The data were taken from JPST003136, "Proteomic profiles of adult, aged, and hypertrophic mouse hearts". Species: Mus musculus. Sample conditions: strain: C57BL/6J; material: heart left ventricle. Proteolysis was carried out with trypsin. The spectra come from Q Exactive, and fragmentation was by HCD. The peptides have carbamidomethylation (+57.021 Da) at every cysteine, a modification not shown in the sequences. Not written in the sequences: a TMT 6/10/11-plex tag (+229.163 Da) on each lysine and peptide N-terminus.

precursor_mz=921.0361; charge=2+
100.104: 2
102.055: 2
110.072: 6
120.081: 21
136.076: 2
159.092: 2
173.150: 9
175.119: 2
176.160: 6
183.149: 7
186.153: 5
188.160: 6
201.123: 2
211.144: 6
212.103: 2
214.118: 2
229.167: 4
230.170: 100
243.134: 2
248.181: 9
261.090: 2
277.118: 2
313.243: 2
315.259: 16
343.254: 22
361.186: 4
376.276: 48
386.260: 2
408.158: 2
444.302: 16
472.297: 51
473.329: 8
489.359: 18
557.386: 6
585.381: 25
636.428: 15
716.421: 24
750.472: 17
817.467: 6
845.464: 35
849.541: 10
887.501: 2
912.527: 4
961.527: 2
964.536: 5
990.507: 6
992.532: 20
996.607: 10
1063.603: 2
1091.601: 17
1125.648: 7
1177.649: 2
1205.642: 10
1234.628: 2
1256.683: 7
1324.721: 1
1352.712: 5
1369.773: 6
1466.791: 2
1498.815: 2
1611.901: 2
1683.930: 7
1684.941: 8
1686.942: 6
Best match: LEIMEFVNFLK
Probability: 0.99
Alternative assignments: none close
Chemical formula: C82[13C]8H143N15[15N]2O21S
Theoretical neutral mass: 1840.0574 Da
Error: +0.1 ppm
Explained intensity: 82%
Precursor neutral mass: 1840.058 Da
Order not shown by the fragments: none
Explained peaks:
mz,ion
102.055,imm(E)
120.081,imm(F)
214.118,int. VN
230.170,tag ion
243.134,int. EI
261.090,int. ME
277.118,int. EF
315.259,a1
343.254,b1
361.186,int. FVN
376.276,y1
408.158,int. MEF
444.302,a2
472.297,b2
489.359,y2
557.386,a3
585.381,b3
636.428,y3
716.421,b4
750.472,y4
817.467,a5
845.464,b5
849.541,y5
912.527,prec-NH3++
964.536,a6
992.532,b6
996.607,y6
1063.603,a7
1091.601,b7
1125.648,y7
1177.649,a8
1205.642,b8
1256.683,y8
1324.721,a9
1352.712,b9
1369.773,y9
1498.815,y10